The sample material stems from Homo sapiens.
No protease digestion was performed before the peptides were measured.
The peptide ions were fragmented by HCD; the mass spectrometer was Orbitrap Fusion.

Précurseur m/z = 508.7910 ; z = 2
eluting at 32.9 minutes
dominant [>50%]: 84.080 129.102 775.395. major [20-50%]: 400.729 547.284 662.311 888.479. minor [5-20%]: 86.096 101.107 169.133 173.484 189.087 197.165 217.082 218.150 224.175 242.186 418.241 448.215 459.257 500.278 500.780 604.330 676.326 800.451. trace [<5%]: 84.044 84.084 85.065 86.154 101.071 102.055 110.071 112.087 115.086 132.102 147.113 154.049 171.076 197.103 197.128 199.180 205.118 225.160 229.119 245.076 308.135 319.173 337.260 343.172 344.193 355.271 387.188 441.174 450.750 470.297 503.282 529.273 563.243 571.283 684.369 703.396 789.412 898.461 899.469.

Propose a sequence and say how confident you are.
KLLDEGRSV (near certain, 99%)

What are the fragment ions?
imm E-H2O 84.044
imm K-NH3 84.080
imm L/I 86.096
a_1 101.107
imm E 102.055
imm R-NH3 112.087
y_2 205.118
b_2-H2O 224.175
b_2-NH3 225.160
b_2 242.186
b_3-H2O 337.260
EGR internal 343.172
y_3-NH3 344.193
b_3 355.271
y_4 418.241
b_4 470.297
p-NH3++ 500.278
p-NH3++ isotope 500.780
y_5-H2O 529.273
y_5 547.284
y_6 662.311
y_7 775.395
y_8 888.479

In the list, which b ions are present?
b2, b3 and b4.

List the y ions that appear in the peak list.
y2, y4, y5, y6, y7 and y8.

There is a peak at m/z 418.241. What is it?
m/z 418.241 is due to y_4, that is, the last 4 residues (GRSV), charge 1+.